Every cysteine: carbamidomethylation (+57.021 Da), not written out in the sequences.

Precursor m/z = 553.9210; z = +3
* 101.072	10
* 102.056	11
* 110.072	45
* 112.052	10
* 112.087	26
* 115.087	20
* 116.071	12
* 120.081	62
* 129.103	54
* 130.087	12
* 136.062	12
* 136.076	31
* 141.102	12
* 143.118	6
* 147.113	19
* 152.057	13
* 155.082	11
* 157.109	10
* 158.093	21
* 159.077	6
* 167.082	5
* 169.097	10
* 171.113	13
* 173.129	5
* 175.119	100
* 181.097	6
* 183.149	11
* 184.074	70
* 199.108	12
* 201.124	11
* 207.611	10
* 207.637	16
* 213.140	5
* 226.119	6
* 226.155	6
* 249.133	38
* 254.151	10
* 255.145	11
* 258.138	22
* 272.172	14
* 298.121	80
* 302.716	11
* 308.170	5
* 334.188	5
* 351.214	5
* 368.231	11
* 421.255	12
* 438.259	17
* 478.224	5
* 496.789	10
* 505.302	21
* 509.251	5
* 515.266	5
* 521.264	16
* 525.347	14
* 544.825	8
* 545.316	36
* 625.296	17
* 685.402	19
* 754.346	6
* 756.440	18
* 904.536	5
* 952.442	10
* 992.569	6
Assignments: 175.12 y1 +R, 478.22 y4 +TSD, 625.30 y5 +F, 754.35 y6 +E, 952.44 y8 +PT, 157.11 b2++ +RR, 298.12 b4++ +S[Phospho]D, 158.09 y1-NH3, 249.13 b4-H3PO4++, 521.26 p-H3PO4+++, 102.06 imm. E, 112.09 imm. R-NH3, 120.08 imm. F
Candidates:
  RRS[Phospho]DLPTEFTSDR (probable, 95%)
Mass error: -0.1 ppm
Share of listed intensity explained: 36%
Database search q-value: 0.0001
Observed mass: 1658.741 Da
Stretches of unproven order: S3-D4, P6-T7, T10-D12

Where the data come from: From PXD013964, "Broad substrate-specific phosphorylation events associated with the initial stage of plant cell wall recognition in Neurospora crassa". Source organism: Neurospora crassa. Conditions of this sample: strain: FGSC 2489; genotype: wild type; medium: Vogel's salts, pre-grown on 2% sucrose; treatment: D-xylose; dose: 2 mM; time: 2 minute; extract: IMAC phosphopeptide enrichment. Protease used: trypsin. The data come from Q Exactive.